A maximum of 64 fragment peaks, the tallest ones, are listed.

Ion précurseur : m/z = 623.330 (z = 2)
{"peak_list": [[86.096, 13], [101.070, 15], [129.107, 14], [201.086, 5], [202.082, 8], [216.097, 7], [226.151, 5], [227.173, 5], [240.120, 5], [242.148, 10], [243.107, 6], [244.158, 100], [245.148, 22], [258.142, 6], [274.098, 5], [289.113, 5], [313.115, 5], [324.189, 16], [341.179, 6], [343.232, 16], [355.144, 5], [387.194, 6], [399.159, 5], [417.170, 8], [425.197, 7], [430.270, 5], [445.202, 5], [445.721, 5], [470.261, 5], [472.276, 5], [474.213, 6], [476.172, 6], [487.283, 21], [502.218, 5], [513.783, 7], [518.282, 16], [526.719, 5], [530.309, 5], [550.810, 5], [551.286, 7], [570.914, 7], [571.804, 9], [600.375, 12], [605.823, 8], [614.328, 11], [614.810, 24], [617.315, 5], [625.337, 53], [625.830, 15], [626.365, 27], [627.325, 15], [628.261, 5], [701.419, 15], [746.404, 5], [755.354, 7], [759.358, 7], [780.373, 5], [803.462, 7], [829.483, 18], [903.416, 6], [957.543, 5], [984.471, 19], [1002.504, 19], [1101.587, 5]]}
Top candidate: SGGSQQTLGSVPK
Confidence: 90%
PTMs: none
Theoretical neutral mass: 1244.6361 Da
Explained intensity: 37%
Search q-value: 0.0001
Taxon: Methylotuvimicrobium alcaliphilum
Neutral mass: 1244.645 Da
Order taken from the database: S1-G2, P12-K13
Interpreted peaks: precursor-NH3++ 614.810 | y5 487.283 | b11-H2O 984.471 | b11 1002.504 | y8 829.483 | y3 343.232 | immonium Q 101.070 | y7 701.419 | immonium L/I 86.096 | y6 600.375 | precursor-H2O++ 614.328 | b5 417.170 | b3 202.082 | b8 759.358 | y10-H2O++ 513.783 | internal GSVP 341.179 | b10 903.416 | internal LGS 258.142 | y9 957.543 | y4 430.270 | y11 1101.587 | b7-H2O 628.261 | y5-NH3 470.261 | b4 289.113 | b5-H2O 399.159 | internal SQQT 445.202

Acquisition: Source organism: Methylotuvimicrobium alcaliphilum 20Z. Sample conditions: material: cells; medium: Pi medium with methane. The proteins underwent trypsin digestion. MS instrument: 6550 iFunnel Q-TOF LC/MS.